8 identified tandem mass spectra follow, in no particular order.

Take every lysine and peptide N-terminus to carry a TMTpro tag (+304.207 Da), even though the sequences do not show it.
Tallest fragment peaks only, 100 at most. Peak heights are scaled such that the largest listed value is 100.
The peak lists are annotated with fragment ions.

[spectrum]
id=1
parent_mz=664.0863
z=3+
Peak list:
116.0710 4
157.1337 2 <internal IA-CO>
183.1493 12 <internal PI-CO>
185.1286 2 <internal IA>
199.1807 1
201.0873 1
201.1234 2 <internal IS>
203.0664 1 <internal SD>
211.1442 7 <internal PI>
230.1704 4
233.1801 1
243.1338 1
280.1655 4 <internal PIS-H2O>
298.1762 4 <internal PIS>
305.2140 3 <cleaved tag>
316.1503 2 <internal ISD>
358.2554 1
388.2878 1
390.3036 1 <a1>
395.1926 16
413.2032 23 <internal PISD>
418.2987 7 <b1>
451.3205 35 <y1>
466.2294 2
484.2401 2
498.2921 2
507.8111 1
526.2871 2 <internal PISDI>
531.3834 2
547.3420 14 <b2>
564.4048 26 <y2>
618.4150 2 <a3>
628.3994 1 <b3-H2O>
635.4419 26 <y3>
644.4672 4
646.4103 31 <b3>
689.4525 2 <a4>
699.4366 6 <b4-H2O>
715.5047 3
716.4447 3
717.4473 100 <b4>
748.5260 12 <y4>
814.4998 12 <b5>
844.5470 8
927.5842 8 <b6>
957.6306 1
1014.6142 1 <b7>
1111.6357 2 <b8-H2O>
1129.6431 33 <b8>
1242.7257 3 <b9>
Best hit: LEVAPISDIIAIK (very high, 99%)
Protein match: Electron transfer flavoprotein subunit alpha, mitochondrial (ETFA, P13804)
Position in protein: 127-139
Organism: Homo sapiens
Precursor neutral mass: 1989.237 Da

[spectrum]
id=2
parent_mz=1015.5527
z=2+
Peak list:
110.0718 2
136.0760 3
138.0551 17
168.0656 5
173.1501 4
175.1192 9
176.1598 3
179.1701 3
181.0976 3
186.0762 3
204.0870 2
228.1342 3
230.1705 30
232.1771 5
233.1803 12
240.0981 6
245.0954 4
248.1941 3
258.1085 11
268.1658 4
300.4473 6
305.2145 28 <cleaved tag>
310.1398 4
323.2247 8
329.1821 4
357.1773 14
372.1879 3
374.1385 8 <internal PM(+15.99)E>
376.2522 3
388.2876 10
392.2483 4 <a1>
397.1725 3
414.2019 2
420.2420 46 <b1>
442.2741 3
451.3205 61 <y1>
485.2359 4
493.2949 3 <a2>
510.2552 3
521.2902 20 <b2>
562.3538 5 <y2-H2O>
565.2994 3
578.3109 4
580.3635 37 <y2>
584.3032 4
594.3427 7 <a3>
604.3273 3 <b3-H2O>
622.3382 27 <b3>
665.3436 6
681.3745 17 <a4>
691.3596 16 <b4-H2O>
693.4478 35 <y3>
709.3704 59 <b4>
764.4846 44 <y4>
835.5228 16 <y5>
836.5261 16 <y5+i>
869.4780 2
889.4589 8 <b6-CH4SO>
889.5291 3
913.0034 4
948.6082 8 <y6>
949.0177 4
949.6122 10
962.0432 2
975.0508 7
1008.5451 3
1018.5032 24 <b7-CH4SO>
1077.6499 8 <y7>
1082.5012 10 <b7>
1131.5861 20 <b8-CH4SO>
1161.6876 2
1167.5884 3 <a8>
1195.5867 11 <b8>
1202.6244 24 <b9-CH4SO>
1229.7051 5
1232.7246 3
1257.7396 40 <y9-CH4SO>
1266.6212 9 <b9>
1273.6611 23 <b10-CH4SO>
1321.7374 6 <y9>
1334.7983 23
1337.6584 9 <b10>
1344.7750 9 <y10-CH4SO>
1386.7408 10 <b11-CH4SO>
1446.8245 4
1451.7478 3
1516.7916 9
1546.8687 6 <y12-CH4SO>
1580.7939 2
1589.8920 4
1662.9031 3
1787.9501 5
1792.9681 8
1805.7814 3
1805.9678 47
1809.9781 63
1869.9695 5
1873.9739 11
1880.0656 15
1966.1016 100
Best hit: DTTSPM(+15.99)ELAALEK (very high, 99%)
Protein match: Phosphofurin acidic cluster sorting protein 1 (PACS1, Q6VY07)
Position in protein: 427-439
Organism: Homo sapiens
Precursor neutral mass: 2029.091 Da

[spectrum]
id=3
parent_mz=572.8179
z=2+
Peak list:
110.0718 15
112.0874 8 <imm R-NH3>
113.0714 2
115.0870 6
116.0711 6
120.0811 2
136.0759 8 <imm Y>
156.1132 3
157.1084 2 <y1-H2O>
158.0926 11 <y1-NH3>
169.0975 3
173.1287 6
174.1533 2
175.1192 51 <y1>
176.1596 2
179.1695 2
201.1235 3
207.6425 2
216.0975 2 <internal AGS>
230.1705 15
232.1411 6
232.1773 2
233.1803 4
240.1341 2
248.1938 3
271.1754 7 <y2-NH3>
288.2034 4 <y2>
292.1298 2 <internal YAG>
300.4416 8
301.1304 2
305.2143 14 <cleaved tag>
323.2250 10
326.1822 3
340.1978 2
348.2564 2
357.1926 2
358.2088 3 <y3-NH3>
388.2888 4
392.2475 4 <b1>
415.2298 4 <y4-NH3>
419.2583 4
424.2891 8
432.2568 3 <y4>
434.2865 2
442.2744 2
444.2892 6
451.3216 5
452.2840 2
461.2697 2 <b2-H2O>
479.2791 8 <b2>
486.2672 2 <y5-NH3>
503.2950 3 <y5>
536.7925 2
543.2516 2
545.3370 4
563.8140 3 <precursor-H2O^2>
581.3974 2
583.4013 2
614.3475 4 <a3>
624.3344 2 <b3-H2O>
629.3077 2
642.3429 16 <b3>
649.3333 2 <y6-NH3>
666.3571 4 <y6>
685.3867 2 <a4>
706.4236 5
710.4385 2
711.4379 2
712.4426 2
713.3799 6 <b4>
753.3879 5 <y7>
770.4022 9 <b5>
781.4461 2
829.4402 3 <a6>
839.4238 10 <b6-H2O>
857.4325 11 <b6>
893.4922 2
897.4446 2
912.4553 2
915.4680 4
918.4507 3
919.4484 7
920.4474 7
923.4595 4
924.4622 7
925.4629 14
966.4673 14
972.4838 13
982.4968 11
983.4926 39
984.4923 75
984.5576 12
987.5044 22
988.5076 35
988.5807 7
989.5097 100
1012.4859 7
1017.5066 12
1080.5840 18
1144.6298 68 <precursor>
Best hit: SSYAGSLR (very high, 99%)
Protein match: Stonin-1 (STON1, Q9Y6Q2)
Position in protein: 556-563
Organism: Homo sapiens
Precursor neutral mass: 1143.621 Da

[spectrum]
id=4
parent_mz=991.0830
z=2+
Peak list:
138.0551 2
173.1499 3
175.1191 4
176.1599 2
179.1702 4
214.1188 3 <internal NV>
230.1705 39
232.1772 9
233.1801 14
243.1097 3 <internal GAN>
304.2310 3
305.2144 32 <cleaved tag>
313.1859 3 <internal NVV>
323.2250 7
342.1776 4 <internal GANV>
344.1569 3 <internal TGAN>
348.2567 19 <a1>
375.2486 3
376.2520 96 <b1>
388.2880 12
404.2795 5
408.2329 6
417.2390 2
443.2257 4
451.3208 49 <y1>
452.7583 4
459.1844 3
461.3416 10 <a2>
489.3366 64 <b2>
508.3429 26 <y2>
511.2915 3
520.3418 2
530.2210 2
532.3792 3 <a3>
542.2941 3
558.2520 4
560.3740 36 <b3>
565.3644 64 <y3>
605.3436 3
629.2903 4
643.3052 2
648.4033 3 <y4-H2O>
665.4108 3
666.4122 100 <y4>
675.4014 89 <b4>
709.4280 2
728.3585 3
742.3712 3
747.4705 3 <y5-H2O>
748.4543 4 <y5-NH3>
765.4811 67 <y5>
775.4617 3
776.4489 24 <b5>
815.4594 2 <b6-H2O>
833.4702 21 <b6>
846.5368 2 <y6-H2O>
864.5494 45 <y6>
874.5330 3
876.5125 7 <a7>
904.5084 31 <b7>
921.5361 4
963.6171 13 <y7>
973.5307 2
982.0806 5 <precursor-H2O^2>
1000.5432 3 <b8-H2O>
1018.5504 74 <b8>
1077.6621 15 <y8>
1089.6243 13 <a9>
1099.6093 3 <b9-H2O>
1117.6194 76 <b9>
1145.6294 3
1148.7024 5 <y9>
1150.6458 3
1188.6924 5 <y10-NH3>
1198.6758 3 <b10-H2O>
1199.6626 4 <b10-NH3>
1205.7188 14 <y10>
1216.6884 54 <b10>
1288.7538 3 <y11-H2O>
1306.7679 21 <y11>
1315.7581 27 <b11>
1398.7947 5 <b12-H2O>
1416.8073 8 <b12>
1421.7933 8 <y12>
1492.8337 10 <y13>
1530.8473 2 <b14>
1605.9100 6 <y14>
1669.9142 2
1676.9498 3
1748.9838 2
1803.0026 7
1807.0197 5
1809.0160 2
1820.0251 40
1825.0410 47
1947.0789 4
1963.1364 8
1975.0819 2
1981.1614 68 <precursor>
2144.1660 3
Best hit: AIADTGANVVVTGGK (very high, 99%)
Protein match: T-complex protein 1 subunit theta (CCT8, P50990)
Position in protein: 282-296
Organism: Homo sapiens
Precursor neutral mass: 1980.151 Da

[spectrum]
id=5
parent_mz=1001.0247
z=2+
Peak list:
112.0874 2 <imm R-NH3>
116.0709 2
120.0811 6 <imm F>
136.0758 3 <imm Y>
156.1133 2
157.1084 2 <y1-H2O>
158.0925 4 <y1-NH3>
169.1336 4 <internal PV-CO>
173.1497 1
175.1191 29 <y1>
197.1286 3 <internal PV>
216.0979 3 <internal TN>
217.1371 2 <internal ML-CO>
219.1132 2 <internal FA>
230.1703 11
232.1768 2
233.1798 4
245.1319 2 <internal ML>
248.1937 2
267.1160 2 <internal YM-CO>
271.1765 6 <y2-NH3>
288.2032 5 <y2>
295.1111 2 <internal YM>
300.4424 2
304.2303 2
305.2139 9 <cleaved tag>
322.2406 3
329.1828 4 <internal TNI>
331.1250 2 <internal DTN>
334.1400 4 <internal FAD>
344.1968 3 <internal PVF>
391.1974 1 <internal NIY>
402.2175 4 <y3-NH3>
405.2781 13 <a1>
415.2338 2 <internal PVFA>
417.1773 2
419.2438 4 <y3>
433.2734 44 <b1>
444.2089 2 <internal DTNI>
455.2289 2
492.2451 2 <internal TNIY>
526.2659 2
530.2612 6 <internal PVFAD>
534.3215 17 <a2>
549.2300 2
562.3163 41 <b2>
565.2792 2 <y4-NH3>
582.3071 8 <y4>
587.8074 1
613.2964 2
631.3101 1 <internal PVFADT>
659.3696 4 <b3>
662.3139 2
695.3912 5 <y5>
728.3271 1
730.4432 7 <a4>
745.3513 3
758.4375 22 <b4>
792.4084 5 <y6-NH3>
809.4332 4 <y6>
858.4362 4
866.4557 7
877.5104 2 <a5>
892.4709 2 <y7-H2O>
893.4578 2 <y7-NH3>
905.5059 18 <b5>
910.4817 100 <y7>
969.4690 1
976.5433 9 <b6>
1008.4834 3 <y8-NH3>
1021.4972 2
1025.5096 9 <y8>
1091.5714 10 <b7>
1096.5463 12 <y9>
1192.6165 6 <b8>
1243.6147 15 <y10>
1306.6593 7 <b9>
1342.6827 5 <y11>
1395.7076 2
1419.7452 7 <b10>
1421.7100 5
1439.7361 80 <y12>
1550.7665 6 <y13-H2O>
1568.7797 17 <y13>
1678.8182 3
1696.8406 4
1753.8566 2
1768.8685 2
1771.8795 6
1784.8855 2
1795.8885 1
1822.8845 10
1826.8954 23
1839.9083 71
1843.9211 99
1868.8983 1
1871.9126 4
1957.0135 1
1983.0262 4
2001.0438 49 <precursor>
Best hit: QEPVFADTNIYMLR (very high, 99%)
Protein match: Histone-lysine N-methyltransferase SMYD1 (SMYD1, Q8NB12)
Position in protein: 339-352
Organism: Homo sapiens
Precursor neutral mass: 2000.035 Da

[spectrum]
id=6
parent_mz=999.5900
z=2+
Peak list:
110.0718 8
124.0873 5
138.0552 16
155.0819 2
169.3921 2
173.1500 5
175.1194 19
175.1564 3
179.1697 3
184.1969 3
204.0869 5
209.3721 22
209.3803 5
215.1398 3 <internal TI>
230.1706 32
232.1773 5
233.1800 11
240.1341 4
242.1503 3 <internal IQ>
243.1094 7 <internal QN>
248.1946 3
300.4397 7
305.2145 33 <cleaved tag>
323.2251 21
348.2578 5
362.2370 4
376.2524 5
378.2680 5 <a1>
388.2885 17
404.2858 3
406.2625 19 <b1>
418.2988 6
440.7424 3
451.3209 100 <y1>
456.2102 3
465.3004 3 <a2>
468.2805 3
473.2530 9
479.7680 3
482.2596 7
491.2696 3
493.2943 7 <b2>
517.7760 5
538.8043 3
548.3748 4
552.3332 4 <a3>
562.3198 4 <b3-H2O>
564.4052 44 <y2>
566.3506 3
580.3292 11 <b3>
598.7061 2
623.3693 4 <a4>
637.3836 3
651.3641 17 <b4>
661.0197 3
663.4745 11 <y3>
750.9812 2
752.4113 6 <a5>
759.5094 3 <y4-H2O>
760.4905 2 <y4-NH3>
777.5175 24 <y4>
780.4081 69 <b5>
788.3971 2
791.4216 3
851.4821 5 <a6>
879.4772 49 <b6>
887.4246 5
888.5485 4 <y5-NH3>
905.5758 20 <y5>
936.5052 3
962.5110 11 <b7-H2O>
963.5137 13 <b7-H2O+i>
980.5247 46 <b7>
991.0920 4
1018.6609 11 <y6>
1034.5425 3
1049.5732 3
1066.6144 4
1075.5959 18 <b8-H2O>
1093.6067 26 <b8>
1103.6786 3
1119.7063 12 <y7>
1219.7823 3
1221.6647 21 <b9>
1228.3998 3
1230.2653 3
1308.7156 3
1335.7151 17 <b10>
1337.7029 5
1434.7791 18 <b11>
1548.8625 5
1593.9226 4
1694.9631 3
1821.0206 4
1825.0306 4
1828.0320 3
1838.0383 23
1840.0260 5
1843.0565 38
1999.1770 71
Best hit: TSSAEVTIQNVIK (very high, 99%)
Protein match: Adhesion G protein-coupled receptor E5 (ADGRE5, P48960)
Position in protein: 291-303
Organism: Homo sapiens
Precursor neutral mass: 1997.165 Da

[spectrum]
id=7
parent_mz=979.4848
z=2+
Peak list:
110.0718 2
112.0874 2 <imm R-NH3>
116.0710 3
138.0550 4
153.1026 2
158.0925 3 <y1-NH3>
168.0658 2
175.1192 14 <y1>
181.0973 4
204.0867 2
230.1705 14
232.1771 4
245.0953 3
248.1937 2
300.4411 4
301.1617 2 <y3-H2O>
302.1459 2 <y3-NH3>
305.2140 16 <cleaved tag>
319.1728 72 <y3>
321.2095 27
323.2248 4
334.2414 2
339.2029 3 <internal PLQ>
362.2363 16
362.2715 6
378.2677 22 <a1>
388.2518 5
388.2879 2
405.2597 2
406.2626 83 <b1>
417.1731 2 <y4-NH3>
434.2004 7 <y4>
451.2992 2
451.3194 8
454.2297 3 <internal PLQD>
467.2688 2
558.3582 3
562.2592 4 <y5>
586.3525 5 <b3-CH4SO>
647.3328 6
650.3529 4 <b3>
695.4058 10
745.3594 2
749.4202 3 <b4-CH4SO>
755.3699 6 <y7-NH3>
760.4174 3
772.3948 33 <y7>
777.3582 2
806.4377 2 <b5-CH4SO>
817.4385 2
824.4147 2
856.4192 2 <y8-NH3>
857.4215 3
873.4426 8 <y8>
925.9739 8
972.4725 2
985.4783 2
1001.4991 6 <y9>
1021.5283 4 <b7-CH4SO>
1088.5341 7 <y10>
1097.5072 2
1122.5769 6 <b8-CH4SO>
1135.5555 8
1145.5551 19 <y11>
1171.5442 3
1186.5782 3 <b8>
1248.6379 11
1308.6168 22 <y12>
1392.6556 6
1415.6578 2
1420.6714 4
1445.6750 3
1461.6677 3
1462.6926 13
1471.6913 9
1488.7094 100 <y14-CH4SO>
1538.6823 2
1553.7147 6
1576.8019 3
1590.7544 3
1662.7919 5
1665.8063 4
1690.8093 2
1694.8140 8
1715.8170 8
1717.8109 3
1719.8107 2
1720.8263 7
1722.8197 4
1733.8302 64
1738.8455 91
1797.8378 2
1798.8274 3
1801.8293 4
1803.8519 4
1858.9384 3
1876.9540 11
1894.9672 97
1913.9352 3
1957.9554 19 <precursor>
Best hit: TPM(+15.99)YGSQTPLQDGSR (very high, 99%)
Protein match: Transcription elongation factor SPT5 (SUPT5H, O00267)
Position in protein: 784-798
Organism: Homo sapiens
Precursor neutral mass: 1956.955 Da

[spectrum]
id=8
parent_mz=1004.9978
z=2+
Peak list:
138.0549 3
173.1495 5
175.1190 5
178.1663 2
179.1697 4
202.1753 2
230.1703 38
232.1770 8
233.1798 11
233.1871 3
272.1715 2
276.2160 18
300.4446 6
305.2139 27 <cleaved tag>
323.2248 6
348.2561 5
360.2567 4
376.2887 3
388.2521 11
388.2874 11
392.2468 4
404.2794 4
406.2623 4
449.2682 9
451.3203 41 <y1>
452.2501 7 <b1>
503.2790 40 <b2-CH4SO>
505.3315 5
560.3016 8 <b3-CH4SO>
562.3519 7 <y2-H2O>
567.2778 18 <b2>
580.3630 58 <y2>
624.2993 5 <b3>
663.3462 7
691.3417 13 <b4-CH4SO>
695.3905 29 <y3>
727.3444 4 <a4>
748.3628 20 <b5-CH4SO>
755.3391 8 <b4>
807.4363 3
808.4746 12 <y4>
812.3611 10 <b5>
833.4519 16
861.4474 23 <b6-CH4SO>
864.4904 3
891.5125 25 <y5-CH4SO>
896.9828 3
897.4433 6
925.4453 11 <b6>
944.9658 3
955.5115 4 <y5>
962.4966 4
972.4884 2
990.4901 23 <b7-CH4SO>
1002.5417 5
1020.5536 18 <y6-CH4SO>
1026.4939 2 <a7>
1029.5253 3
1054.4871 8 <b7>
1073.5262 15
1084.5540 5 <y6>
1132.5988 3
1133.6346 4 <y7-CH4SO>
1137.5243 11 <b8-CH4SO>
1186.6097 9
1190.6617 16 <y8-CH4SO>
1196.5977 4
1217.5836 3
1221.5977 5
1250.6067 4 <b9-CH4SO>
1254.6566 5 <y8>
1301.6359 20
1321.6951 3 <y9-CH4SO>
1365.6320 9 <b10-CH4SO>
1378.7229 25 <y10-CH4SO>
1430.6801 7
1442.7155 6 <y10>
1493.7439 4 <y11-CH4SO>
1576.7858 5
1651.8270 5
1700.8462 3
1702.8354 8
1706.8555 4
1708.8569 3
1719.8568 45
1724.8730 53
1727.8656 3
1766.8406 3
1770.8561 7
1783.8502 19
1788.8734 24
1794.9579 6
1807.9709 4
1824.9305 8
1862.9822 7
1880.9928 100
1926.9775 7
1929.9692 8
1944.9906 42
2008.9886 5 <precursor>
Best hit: M(+15.99)DGMGIEM(+15.99)IDEK (very high, 99%)
Protein match: Laminin subunit alpha-2 (LAMA2, P24043)
Position in protein: 2985-2996
Organism: Homo sapiens
Precursor neutral mass: 2007.981 Da

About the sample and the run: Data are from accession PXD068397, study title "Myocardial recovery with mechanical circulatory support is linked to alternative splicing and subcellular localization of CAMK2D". Organism(s): Homo sapiens. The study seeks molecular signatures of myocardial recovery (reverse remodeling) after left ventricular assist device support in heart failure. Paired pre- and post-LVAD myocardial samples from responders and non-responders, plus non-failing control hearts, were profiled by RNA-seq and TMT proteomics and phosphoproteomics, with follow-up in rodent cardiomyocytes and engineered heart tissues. The proteins underwent trypsin digestion. MS instrument: Q Exactive HF-X. Processing: isotope clusters collapsed and converted to charge 1; other peaks left as measured.